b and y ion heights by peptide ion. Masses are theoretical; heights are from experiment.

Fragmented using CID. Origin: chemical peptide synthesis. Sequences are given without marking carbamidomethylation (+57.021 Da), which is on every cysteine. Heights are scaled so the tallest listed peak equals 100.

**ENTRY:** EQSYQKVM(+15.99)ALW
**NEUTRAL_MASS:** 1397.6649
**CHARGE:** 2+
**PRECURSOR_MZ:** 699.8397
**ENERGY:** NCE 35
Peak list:
peak_mz = 1194.582; h = 39; ion = b10
peak_mz = 1141.571; h = 18; ion = y9
peak_mz = 1081.498; h = 23; ion = b9
peak_mz = 1054.539; h = 7; ion = y8
peak_mz = 1010.461; h = 11; ion = b8
peak_mz = 891.476; h = 23; ion = y7
peak_mz = 863.426; h = 16; ion = b7
peak_mz = 764.357; h = 7; ion = b6
peak_mz = 763.417; h = 30; ion = y6
peak_mz = 636.262; h = 23; ion = b5
peak_mz = 635.322; h = 25; ion = y5
peak_mz = 597.795; h = 100; ion = b10++
peak_mz = 571.289; h = 36; ion = y9++
peak_mz = 541.253; h = 30; ion = b9++
peak_mz = 536.254; h = 18; ion = y4
peak_mz = 527.773; h = 5; ion = y8++
peak_mz = 508.204; h = 9; ion = b4
peak_mz = 505.734; h = 11; ion = b8++
peak_mz = 446.241; h = 11; ion = y7++
peak_mz = 432.217; h = 5; ion = b7++
peak_mz = 389.218; h = 7; ion = y3
peak_mz = 345.140; h = 2; ion = b3
peak_mz = 318.181; h = 16; ion = y2
peak_mz = 258.108; h = 9; ion = b2
peak_mz = 205.097; h = 14; ion = y1

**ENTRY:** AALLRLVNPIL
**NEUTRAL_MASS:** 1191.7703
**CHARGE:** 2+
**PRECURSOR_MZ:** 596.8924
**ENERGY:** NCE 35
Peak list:
peak_mz = 1061.683; h = 3; ion = b10
peak_mz = 948.599; h = 1; ion = b9
peak_mz = 937.619; h = 2; ion = y8
peak_mz = 851.546; h = 100; ion = b8
peak_mz = 824.535; h = 2; ion = y7
peak_mz = 737.503; h = 55; ion = b7
peak_mz = 668.434; h = 2; ion = y6
peak_mz = 638.435; h = 3; ion = b6
peak_mz = 561.374; h = 3; ion = y10++
peak_mz = 555.350; h = 2; ion = y5
peak_mz = 531.345; h = 75; ion = b10++
peak_mz = 525.351; h = 5; ion = b5
peak_mz = 474.803; h = 40; ion = b9++
peak_mz = 456.282; h = 36; ion = y4
peak_mz = 426.277; h = 5; ion = b8++
peak_mz = 369.250; h = 2; ion = b4
peak_mz = 342.239; h = 50; ion = y3
peak_mz = 245.186; h = 2; ion = y2

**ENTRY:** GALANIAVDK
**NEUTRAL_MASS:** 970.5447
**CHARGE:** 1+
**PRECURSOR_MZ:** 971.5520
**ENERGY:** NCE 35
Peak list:
peak_mz = 914.531; h = 3; ion = y9
peak_mz = 843.493; h = 48; ion = y8
peak_mz = 825.446; h = 51; ion = b9
peak_mz = 730.409; h = 51; ion = y7
peak_mz = 710.420; h = 97; ion = b8
peak_mz = 659.372; h = 59; ion = y6
peak_mz = 611.351; h = 41; ion = b7
peak_mz = 545.329; h = 46; ion = y5
peak_mz = 540.314; h = 46; ion = b6
peak_mz = 432.245; h = 100; ion = y4
peak_mz = 427.230; h = 14; ion = b5
peak_mz = 361.208; h = 14; ion = y3
peak_mz = 313.187; h = 8; ion = b4

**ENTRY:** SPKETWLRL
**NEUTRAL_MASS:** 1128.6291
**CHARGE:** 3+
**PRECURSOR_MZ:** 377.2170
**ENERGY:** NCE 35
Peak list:
peak_mz = 729.357; h = 3; ion = b6
peak_mz = 587.366; h = 9; ion = y4
peak_mz = 543.277; h = 13; ion = b5
peak_mz = 521.806; h = 11; ion = y8++
peak_mz = 499.775; h = 8; ion = b8++
peak_mz = 473.279; h = 7; ion = y7++
peak_mz = 442.230; h = 2; ion = b4
peak_mz = 421.724; h = 5; ion = b7++
peak_mz = 401.287; h = 99; ion = y3
peak_mz = 365.182; h = 100; ion = b6++
peak_mz = 344.711; h = 2; ion = y5++
peak_mz = 294.187; h = 10; ion = y4++
peak_mz = 288.203; h = 16; ion = y2
peak_mz = 272.142; h = 6; ion = b5++
peak_mz = 201.147; h = 4; ion = y3++
peak_mz = 185.092; h = 2; ion = b2
peak_mz = 157.097; h = 2; ion = b3++
peak_mz = 132.102; h = 7; ion = y1

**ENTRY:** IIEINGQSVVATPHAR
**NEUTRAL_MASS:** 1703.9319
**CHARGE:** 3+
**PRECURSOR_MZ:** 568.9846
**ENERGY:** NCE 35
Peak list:
peak_mz = 796.431; h = 6; ion = y15++
peak_mz = 751.421; h = 5; ion = y7
peak_mz = 739.889; h = 100; ion = y14++
peak_mz = 675.368; h = 18; ion = y13++
peak_mz = 652.353; h = 5; ion = y6
peak_mz = 618.826; h = 15; ion = y12++
peak_mz = 583.345; h = 2; ion = b5
peak_mz = 581.315; h = 3; ion = y5
peak_mz = 561.804; h = 5; ion = y11++
peak_mz = 533.294; h = 1; ion = y10++
peak_mz = 480.268; h = 6; ion = y4
peak_mz = 469.302; h = 4; ion = b4
peak_mz = 376.214; h = 1; ion = y7++
peak_mz = 356.218; h = 5; ion = b3
peak_mz = 227.175; h = 9; ion = b2

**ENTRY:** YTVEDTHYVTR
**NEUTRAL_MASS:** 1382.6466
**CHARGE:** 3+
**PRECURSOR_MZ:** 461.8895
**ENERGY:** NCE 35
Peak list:
peak_mz = 610.799; h = 20; ion = y10++
peak_mz = 608.256; h = 6; ion = b5
peak_mz = 560.275; h = 100; ion = y9++
peak_mz = 538.298; h = 4; ion = y4
peak_mz = 510.741; h = 16; ion = y8++
peak_mz = 446.220; h = 7; ion = y7++
peak_mz = 423.685; h = 2; ion = b7++
peak_mz = 388.706; h = 34; ion = y6++
peak_mz = 375.235; h = 2; ion = y3
peak_mz = 276.167; h = 1; ion = y2
peak_mz = 265.118; h = 18; ion = b2
peak_mz = 175.119; h = 2; ion = y1

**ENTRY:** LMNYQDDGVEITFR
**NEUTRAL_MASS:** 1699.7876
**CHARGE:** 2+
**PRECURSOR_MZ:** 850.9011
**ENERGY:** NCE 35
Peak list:
peak_mz = 1526.683; h = 3; ion = b13
peak_mz = 1456.670; h = 21; ion = y12
peak_mz = 1379.615; h = 7; ion = b12
peak_mz = 1342.627; h = 31; ion = y11
peak_mz = 1278.567; h = 31; ion = b11
peak_mz = 1179.564; h = 75; ion = y10
peak_mz = 1165.483; h = 20; ion = b10
peak_mz = 1051.505; h = 100; ion = y9
peak_mz = 1036.440; h = 26; ion = b9
peak_mz = 937.372; h = 32; ion = b8
peak_mz = 936.479; h = 53; ion = y8
peak_mz = 880.351; h = 15; ion = b7
peak_mz = 821.452; h = 59; ion = y7
peak_mz = 794.359; h = 21; ion = y13++
peak_mz = 765.324; h = 30; ion = b6
peak_mz = 764.430; h = 15; ion = y6
peak_mz = 728.839; h = 72; ion = y12++
peak_mz = 671.817; h = 8; ion = y11++
peak_mz = 665.362; h = 100; ion = y5
peak_mz = 650.297; h = 18; ion = b5
peak_mz = 590.286; h = 8; ion = y10++
peak_mz = 536.319; h = 49; ion = y4
peak_mz = 522.238; h = 20; ion = b4
peak_mz = 468.743; h = 2; ion = y8++
peak_mz = 423.235; h = 94; ion = y3
peak_mz = 359.175; h = 19; ion = b3
peak_mz = 322.187; h = 16; ion = y2
peak_mz = 245.132; h = 2; ion = b2

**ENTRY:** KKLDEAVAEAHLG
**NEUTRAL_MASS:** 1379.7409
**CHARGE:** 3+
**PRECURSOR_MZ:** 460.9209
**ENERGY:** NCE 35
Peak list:
peak_mz = 784.456; h = 7; ion = b7
peak_mz = 767.405; h = 3; ion = y8
peak_mz = 696.367; h = 12; ion = y7
peak_mz = 685.388; h = 17; ion = b6
peak_mz = 653.362; h = 2; ion = b12++
peak_mz = 626.830; h = 2; ion = y12++
peak_mz = 614.351; h = 6; ion = b5
peak_mz = 597.299; h = 100; ion = y6
peak_mz = 562.783; h = 1; ion = y11++
peak_mz = 528.290; h = 2; ion = b10++
peak_mz = 526.262; h = 30; ion = y5
peak_mz = 492.772; h = 11; ion = b9++
peak_mz = 485.308; h = 7; ion = b4
peak_mz = 448.727; h = 4; ion = y9++
peak_mz = 428.250; h = 20; ion = b8++
peak_mz = 397.219; h = 18; ion = y4
peak_mz = 392.732; h = 51; ion = b7++
peak_mz = 384.206; h = 20; ion = y8++
peak_mz = 370.281; h = 10; ion = b3
peak_mz = 348.687; h = 16; ion = y7++
peak_mz = 343.198; h = 8; ion = b6++
peak_mz = 326.182; h = 4; ion = y3
peak_mz = 299.153; h = 12; ion = y6++
peak_mz = 257.197; h = 1; ion = b2
peak_mz = 243.158; h = 2; ion = b4++
peak_mz = 189.123; h = 2; ion = y2
peak_mz = 185.644; h = 2; ion = b3++

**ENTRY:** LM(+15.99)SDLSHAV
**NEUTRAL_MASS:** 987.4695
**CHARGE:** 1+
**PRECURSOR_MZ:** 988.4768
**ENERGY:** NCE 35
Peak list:
peak_mz = 875.393; h = 1; ion = y8
peak_mz = 871.398; h = 100; ion = b8
peak_mz = 800.361; h = 63; ion = b7
peak_mz = 728.357; h = 13; ion = y7
peak_mz = 663.302; h = 3; ion = b6
peak_mz = 641.325; h = 4; ion = y6
peak_mz = 576.270; h = 1; ion = b5
peak_mz = 526.298; h = 9; ion = y5
peak_mz = 413.214; h = 7; ion = y4
peak_mz = 326.182; h = 8; ion = y3